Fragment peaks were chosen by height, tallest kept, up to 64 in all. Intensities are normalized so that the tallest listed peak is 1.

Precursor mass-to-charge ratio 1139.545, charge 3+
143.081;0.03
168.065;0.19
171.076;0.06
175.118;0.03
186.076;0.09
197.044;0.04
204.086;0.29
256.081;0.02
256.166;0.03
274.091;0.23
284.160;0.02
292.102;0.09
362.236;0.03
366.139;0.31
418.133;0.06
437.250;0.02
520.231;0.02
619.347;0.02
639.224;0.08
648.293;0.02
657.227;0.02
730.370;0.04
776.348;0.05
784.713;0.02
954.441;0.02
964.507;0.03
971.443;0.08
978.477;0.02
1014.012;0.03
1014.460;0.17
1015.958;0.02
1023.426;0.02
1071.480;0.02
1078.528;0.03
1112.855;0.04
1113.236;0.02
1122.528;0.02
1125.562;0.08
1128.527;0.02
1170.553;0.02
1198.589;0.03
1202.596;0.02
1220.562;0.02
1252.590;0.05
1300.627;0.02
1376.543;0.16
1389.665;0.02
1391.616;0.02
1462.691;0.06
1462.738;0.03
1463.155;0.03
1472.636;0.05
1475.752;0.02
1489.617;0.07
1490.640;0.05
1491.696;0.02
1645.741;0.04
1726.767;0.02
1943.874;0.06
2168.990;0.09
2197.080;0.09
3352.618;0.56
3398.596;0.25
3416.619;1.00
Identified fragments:
175.118  y1
437.250  b4
520.231  y4
619.347  b6-H2O
648.293  y5
776.348  y6
964.507  b18^2
971.443  y16^2
978.477  b9
1014.460  y8
1071.480  y18^2
1376.543  y11
1475.752  b14
1489.617  y12
3416.619  prec
Candidates, best first:
1. VSIHSLGHM[Oxidation]TPVLSPQNLLSC[Carbamidomethyl]DTHQQQGC[Carbamidomethyl]R	0.90
PTMs: oxidation on M9, carbamidomethylation on C21 and carbamidomethylation on C29
Molecular formula: C141H230N46O47S3
Calculated mass: 3415.6184 Da
Bonds covered: 11 of 29
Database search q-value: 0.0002
Protein: Tubulointerstitial nephritis antigen-like (TINAGL1, Q9GZM7)
Protein positions: 242-271

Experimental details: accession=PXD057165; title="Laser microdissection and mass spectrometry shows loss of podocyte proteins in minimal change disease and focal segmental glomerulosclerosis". Origin (species): Homo sapiens. Conditions of this sample: material: kidney glomeruli (laser-microdissected, FFPE biopsy); clinical group: minimal change disease. Peptides were produced with trypsin as the protease. Spectrometer: Q Exactive.